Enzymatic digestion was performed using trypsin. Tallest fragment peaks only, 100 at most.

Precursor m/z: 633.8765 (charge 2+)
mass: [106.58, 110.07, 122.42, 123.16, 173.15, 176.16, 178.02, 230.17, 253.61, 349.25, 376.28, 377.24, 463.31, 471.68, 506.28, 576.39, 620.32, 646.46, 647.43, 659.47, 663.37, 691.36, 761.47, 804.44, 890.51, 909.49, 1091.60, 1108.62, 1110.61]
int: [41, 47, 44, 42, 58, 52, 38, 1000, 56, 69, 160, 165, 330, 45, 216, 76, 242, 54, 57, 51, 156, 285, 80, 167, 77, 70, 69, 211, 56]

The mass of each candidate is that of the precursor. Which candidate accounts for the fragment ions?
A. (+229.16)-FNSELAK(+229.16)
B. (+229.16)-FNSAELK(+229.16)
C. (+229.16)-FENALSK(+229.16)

Choice C, (+229.16)-FENALSK(+229.16). Ion matches (b and y): 3 for A, 3 for B and 11 for C.

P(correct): 99%
Fragment ions:
| m/z | ion |
|---|---|
| 376.28 | y1 |
| 463.31 | y2 |
| 576.39 | y3 |
| 647.43 | y4 |
| 761.47 | y5 |
| 890.51 | y6 |
| 377.24 | b1 |
| 506.28 | b2 |
| 620.32 | b3 |
| 691.36 | b4 |
| 804.44 | b5 |
| 349.25 | a1 |
| 230.17 | whole tag |